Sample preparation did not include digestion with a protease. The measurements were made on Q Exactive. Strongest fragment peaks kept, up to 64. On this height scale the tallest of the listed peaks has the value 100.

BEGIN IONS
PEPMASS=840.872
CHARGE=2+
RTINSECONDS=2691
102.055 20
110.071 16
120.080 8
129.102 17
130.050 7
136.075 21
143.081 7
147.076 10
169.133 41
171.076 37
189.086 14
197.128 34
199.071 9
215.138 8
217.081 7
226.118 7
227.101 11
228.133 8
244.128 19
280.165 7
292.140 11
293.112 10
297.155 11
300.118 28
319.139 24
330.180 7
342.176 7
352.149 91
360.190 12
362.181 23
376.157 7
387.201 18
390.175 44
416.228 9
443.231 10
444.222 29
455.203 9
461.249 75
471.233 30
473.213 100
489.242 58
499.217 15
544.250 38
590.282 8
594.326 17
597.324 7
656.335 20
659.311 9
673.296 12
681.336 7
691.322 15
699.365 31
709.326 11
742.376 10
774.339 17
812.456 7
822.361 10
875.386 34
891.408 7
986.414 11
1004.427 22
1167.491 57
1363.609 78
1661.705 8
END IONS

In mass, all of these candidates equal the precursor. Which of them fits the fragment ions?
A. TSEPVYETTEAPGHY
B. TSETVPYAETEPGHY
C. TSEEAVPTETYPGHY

Option A, TSEPVYETTEAPGHY. Matches (b and y ions) = 11 for A, 5 for B and 5 for C.

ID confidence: 99%
Marked peaks: 102.055 imm. E, 110.071 imm. H, 136.075 imm. Y, 171.076 b2-H2O, 189.086 b2, 226.118 APG internal, 292.140 PGH internal, 300.118 b3-H2O, 319.139 y2, 360.190 PVY internal, 376.157 y3, 455.203 y4-H2O, 473.213 y4, 544.250 y5, 590.282 PVYET internal, 673.296 y6, 774.339 y7, 875.386 y8, 986.414 y9-H2O, 1004.427 y9, 1167.491 y10, 1363.609 y12